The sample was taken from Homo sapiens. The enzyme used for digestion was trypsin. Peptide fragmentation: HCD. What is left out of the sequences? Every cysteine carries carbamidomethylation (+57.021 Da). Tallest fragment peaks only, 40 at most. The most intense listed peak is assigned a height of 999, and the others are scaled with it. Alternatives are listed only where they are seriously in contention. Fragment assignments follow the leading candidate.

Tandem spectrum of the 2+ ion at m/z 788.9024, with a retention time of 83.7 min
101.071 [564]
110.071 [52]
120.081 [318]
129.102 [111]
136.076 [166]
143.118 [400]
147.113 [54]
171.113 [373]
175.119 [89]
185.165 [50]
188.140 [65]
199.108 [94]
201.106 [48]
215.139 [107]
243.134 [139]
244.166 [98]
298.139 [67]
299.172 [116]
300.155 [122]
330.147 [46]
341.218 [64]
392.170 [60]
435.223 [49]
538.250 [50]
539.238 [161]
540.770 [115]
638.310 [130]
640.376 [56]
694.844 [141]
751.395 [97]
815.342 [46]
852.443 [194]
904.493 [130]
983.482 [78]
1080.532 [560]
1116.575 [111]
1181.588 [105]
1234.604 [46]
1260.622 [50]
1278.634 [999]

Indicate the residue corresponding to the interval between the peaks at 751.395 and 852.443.
A difference of 101.048 is observed; it matches threonine (T), residue mass 101.048.

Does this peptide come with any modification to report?
No, nothing to report.

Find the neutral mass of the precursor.
Multiplying (m/z − 1.00728) by 2 gives a neutral mass of 1575.790 Da.

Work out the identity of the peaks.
{"1278.634": "y11", "101.071": "imm Q", "1080.532": "y9", "143.118": "a2", "171.113": "b2", "120.081": "imm F", "852.443": "y7", "539.238": "y4", "694.844": "y12-H2O++", "638.310": "y5", "299.172": "b3", "540.770": "y9++", "215.139": "TL internal", "1181.588": "y10", "751.395": "y6", "199.108": "PT internal", "175.119": "y1", "983.482": "y8", "392.170": "y3", "1260.622": "y11-H2O", "330.147": "TPM internal"}

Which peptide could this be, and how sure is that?
GLQPTPMTLVFGCR 99%

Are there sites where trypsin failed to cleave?
There are none.

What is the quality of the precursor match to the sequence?
A theoretical m/z of 788.9024 puts the error at +0.1 ppm.